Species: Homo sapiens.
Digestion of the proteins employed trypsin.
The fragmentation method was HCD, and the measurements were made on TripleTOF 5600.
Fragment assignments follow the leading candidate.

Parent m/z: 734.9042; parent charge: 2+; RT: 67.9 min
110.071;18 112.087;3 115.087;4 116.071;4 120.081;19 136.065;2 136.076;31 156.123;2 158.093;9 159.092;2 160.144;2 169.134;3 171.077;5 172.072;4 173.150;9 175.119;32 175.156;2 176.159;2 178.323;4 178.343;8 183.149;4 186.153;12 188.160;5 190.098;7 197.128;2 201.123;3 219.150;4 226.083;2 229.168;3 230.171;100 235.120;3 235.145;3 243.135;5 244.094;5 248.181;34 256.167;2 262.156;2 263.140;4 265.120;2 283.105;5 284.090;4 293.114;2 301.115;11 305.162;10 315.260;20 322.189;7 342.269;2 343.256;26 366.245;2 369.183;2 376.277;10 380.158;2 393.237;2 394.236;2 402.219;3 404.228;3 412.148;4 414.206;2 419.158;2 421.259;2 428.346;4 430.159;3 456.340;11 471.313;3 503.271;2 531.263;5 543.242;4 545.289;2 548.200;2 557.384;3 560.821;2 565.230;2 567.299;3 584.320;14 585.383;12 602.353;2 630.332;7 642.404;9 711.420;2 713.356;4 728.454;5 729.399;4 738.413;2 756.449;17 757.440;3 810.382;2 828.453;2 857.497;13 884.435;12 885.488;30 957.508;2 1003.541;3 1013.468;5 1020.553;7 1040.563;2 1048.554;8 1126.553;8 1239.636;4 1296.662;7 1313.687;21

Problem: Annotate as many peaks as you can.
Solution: 230.171 -> whole tag, 175.119 -> y(1), 136.076 -> imm Y, 885.488 -> b(6), 343.256 -> b(1), 315.260 -> a(1), 120.081 -> imm F, 756.449 -> b(5), 584.320 -> y(4), 857.497 -> a(6), 884.435 -> y(7), 585.383 -> b(3), 301.115 -> internal EGN, 456.340 -> b(2), 305.162 -> y(2)-NH3, 642.404 -> b(4), 158.093 -> y(1)-NH3, 1126.553 -> y(9), 1048.554 -> b(7), 322.189 -> y(2), 1020.553 -> a(7), 728.454 -> a(5), 243.135 -> internal LE, 244.094 -> internal NE, 1013.468 -> y(8), 283.105 -> internal EGN-H2O, 713.356 -> y(5), 172.072 -> internal GN, 428.346 -> a(2), 263.140 -> internal YV, 430.159 -> internal EGNE, 235.145 -> internal YV-CO, 567.299 -> y(4)-NH3, 112.087 -> imm R-NH3, 557.384 -> a(3), 404.228 -> y(3)-NH3, 414.206 -> y(6)++, 810.382 -> y(6)-NH3, 421.259 -> y(3), 293.114 -> internal EY, 265.120 -> internal EY-CO, 226.083 -> internal NE-H2O

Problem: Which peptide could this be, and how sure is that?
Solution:
1. [TMT6plex]-LLEGNEYVFR (0.99)

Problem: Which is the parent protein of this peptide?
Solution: Titin (TTN, Q8WZ42), residues 24710 to 24719.

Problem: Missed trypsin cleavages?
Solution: No, none.